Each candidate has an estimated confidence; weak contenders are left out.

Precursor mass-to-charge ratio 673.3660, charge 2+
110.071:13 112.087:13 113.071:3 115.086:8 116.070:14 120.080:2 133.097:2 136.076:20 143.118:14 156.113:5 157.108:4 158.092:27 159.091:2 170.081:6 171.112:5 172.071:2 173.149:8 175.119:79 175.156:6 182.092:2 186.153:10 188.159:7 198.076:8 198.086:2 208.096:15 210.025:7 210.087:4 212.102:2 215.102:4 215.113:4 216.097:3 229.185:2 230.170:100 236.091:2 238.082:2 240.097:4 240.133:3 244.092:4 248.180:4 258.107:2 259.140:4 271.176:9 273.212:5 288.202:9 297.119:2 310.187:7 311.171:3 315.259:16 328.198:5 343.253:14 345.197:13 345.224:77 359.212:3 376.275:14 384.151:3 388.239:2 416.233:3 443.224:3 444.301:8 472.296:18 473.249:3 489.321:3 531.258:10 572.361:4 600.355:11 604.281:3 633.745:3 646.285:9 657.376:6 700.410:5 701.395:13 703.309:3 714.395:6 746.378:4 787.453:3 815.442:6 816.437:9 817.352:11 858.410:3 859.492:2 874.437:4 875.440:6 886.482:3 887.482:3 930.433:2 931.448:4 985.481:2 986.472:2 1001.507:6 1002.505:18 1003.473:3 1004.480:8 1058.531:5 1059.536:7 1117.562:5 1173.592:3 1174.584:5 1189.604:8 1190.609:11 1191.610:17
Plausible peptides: {"[TMT6plex]-LEQGGTADGLR": "confident"}
Elemental formula: C53[13C]4H97N16[15N]O20 | Theoretical neutral mass: 1344.7200 Da | Error: -1.9 ppm | Bond coverage: 10 of 10 | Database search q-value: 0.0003 | Protein: U4/U6.U5 tri-snRNP-associated protein 1 (SART1, O43290) | Position in protein: 351-361 | Species: Homo sapiens
Assigned peaks: imm R-NH3 112.087, y1-H2O 157.108, y1-NH3 158.092, y1 175.119, internal GGT-H2O 198.086, internal GGT 216.097, intact tag 230.170, internal ADG 244.092, y2-NH3 271.176, y2 288.202, a1 315.259, y3-NH3 328.198, b1 343.253, y3 345.224, y4-NH3 443.224, a2 444.301, b2 472.296, a3 572.361, b3 600.355, b4 657.376, b5 714.395, y8 746.378, a6 787.453, b6 815.442, y9 874.437, b7 886.482, b8 1001.507, y10 1003.473, b9 1058.531, b9 13C 1059.536

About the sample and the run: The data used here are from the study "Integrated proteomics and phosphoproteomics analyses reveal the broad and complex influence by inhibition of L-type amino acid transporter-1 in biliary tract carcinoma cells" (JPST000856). The material is from Homo sapiens. Recorded for this sample: strain: HuCCT1; material: biliary tract cancer cells; extract: whole proteome. The proteins were cleaved with trypsin. MS used: Q Exactive.